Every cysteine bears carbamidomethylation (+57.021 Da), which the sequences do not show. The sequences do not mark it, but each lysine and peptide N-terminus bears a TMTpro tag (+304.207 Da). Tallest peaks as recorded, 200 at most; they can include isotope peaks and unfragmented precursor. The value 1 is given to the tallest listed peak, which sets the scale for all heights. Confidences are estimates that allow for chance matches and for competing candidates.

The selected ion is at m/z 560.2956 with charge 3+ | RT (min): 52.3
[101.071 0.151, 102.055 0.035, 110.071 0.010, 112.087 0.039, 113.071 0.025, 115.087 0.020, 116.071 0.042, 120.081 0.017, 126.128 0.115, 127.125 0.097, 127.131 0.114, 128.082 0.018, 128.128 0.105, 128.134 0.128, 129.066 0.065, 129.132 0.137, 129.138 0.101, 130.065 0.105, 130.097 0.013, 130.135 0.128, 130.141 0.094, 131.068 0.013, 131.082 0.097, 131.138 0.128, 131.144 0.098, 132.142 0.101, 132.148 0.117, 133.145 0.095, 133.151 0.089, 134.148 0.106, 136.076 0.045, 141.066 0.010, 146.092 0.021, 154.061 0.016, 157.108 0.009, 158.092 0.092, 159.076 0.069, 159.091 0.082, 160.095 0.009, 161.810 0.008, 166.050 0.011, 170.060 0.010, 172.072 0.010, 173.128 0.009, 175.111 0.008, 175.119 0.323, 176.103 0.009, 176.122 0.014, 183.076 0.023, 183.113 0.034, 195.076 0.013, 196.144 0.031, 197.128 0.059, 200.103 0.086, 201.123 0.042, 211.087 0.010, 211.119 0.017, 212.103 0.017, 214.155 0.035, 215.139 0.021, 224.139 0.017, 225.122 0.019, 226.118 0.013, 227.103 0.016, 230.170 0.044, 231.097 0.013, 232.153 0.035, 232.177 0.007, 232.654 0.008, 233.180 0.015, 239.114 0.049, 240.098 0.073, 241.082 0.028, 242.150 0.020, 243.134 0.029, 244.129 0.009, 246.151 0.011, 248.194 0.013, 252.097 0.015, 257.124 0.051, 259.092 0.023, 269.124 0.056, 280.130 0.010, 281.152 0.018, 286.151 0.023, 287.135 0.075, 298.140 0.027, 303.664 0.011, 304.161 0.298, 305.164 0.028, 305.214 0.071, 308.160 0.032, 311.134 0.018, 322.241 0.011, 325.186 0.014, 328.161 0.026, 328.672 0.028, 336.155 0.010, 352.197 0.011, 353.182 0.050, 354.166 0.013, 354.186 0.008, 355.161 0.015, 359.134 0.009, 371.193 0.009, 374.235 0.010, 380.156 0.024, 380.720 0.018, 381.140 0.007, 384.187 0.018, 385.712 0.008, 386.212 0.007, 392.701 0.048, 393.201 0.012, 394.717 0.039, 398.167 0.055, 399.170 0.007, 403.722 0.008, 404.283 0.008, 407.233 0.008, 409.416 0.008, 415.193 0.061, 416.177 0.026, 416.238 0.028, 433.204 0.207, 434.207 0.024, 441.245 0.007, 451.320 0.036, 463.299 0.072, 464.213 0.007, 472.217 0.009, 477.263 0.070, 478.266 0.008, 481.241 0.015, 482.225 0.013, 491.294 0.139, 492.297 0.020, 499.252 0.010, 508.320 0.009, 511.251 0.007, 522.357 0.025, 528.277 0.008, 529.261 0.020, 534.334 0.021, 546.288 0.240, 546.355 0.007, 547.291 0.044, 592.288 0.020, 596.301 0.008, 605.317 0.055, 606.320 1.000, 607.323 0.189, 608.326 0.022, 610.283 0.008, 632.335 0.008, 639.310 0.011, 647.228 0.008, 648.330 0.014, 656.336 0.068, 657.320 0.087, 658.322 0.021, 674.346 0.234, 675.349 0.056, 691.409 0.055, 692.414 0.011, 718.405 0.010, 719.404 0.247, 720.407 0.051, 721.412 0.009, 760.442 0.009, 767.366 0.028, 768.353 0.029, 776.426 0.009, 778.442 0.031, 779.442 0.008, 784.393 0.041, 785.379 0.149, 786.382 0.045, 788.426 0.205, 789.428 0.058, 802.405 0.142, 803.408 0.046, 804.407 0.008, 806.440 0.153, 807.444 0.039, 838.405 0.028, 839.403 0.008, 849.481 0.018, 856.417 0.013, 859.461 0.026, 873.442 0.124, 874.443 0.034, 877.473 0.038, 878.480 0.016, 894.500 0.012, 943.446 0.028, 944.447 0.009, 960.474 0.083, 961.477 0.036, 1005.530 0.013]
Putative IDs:
1. WDLSAQQIEER - 99%
Elemental formula: C67[13C]7H116N18[15N]2O24 | Precursor error: +0.2 ppm | Explained intensity: 80% | Bond coverage: 10 of 10 | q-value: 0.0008 | Protein: Thimet oligopeptidase (THOP1, P52888) | Taxon: Homo sapiens | Neutral mass: 1677.865 Da
Peaks accounted for: 606.320 (b2), 175.119 (y1), 304.161 (y2), 719.404 (b3), 546.288 (y4), 674.346 (y5), 433.204 (y3), 788.426 (b4-H2O), 607.323 (b2 13C), 806.440 (b4), 101.071 (imm Q), 785.379 (y6-NH3), 802.405 (y6), 491.294 (b1), 129.132 (reporter), 128.134 (reporter), 131.138 (reporter), 130.135 (reporter), 873.442 (y7), 132.148 (reporter), 126.128 (reporter), 127.131 (reporter), 134.148 (reporter), 128.128 (reporter), 129.138 (reporter), 132.142 (reporter), 131.144 (reporter), 127.125 (reporter), 131.082 (int. SA-CO), 133.145 (reporter), 130.141 (reporter), 158.092 (y1-NH3), 133.151 (reporter), 657.320 (y5-NH3), 200.103 (int. AQ), 960.474 (y8), 159.091 (imm W), 287.135 (y2-NH3), 463.299 (a1), 305.214 (cleaved tag), 159.076 (int. SA), 656.336 (y5-H2O), 415.193 (y3-H2O), 789.428 (b4-H2O 13C), 675.349 (y5 13C), 691.409 (a3), 720.407 (b3 13C), 257.124 (int. QQ), 353.182 (int. QIE-H2O), 392.701 (y6-H2O++), 803.408 (y6 13C), 786.382 (y6-NH3 13C), 547.291 (y4 13C), 201.123 (int. LS), 784.393 (y6-H2O), 112.087 (imm R-NH3), 807.444 (b4 13C), 877.473 (b5), 961.477 (y8 13C), 102.055 (imm E), 214.155 (int. QI-CO), 183.113 (int. LS-H2O), 874.443 (y7 13C), 778.442 (a4), 243.134 (int. IE), 241.082 (int. EE-H2O), 305.164 (y2 13C), 328.672 (y5-H2O++), 943.446 (y8-NH3), 328.161 (int. AQQ), 859.461 (b5-H2O), 416.177 (y3-NH3), 434.207 (y3 13C), 259.092 (int. EE), 286.151 (y2-H2O), 608.326 (b2 13C2), 658.322 (y5-NH3 13C), 215.139 (int. IE-CO), 529.261 (y4-NH3), 242.150 (int. QI), 492.297 (b1 13C), 225.122 (int. IE-H2O), 849.481 (a5), 878.480 (b5 13C), 176.122 (y1 13C), 1005.530 (b6), 856.417 (y7-NH3), 231.097 (int. EE-CO), 393.201 (y6-H2O++ 13C), 692.414 (a3 13C), 141.066 (int. SA-H2O), 499.252 (int. QQIE), 371.193 (int. QIE), 721.412 (b3 13C2), 944.447 (y8-NH3 13C), 173.128 (int. LS-CO), 160.095 (imm W 13C), 157.108 (y1-H2O), 779.442 (a4 13C), 804.407 (y6 13C2), 528.277 (y4-H2O), 354.186 (int. QIE-H2O 13C), 441.245 (int. AQQI)

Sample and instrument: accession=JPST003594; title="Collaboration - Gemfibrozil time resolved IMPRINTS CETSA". Sampled organism(s): Homo sapiens. Time-resolved IMPRINTS-CETSA (thermal shift proteomics) study of PC3 prostate cancer cells treated with 1 mM gemfibrozil, to find proteins whose thermal stability changes over time after treatment. DMSO control and four treatment times (30 min, 2 h, 6 h, 12 h) in three biological replicates were TMT16-multiplexed per heating temperature and fractionated before LC-MS. Sample conditions: strain: PC3; fraction: 7. Proteins were cut into peptides with trypsin. Tandem mass spectra were obtained on Q Exactive by means of HCD fragmentation.